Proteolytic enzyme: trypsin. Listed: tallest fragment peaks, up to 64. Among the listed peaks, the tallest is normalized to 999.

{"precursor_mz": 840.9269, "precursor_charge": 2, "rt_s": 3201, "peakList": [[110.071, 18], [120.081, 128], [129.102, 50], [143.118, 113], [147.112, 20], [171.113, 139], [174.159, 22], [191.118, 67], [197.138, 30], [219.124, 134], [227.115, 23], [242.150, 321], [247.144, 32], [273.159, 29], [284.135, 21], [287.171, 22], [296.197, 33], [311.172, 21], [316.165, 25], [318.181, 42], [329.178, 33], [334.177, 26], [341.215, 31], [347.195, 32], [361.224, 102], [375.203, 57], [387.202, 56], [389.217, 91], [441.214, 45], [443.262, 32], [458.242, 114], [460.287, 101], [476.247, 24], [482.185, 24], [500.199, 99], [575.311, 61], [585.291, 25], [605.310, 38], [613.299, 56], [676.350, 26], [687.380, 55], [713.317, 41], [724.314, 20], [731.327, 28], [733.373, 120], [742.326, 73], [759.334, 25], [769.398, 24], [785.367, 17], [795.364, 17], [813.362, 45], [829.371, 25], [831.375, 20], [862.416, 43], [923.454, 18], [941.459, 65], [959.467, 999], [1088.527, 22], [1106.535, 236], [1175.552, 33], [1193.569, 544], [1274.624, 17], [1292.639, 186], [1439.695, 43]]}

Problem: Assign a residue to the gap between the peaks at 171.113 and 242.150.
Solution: Between the peaks lies a gap of 71.037, matching alanine (A), for which the residue mass is 71.037.

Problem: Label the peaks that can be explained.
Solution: 120.081 = F immonium; 129.102 = y1-H2O+; 143.118 = a2+; 147.112 = y1+; 171.113 = b2+; 242.150 = b3+; 247.144 = FV internal; 316.165 = FVS-H2O internal; 318.181 = AFV internal; 329.178 = y3-H2O+; 334.177 = FVS internal; 347.195 = y3+; 361.224 = a4+; 389.217 = b4+; 500.199 = PEGTD internal; 676.350 = y6+; 733.373 = y7+; 862.416 = y8+; 941.459 = y9-H2O+; 959.467 = y9+; 1175.552 = y11-H2O+; 1193.569 = y11+; 1274.624 = y12-H2O+; 1292.639 = y12+; 1439.695 = y13+

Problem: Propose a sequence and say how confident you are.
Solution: GIAFVSFPEGTDIEAK, 0.99

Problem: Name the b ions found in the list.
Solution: b2, b3 and b4.

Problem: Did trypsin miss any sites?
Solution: None.

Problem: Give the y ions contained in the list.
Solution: y1, y3, y6, y7, y8, y9, y11, y12 and y13.

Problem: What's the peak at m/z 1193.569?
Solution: The ion at m/z 1193.569 is y11+, corresponding to the last 11 residues (SFPEGTDIEAK), charge 1+.